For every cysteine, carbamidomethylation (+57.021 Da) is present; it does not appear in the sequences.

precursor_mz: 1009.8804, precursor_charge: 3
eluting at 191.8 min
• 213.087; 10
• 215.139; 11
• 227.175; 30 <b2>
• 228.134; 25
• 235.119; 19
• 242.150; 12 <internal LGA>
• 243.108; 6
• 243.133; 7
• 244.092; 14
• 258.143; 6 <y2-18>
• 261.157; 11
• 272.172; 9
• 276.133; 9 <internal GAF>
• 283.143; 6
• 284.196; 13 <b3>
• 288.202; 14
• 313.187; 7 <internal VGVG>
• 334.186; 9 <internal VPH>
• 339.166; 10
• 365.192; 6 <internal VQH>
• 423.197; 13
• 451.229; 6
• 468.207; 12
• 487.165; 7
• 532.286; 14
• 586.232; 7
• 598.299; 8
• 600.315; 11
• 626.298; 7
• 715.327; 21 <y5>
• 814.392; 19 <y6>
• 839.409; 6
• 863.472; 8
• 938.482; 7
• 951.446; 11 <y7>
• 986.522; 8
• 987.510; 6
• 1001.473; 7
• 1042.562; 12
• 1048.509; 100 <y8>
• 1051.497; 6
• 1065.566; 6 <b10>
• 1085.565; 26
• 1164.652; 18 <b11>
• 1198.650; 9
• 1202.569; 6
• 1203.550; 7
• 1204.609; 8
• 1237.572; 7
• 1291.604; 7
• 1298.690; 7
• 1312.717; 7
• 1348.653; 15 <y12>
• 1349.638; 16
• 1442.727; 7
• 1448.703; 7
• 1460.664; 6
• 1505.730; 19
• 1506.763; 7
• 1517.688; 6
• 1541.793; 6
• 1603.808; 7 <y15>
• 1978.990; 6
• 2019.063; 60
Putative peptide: LLGAFQAVQHVFLVGVGGSVPHVYEFEK - 0.90
Formula: C144H215N35O37 | Precursor error: +5.8 ppm | Explained intensity: 36% | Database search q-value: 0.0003 | Observed mass: 3026.619 Da

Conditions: The specimen is from Schistosoma mansoni. Conditions of this sample: material: male head; time: adult, 45 days after mouse infection; sex: male. Digestion was done with trypsin.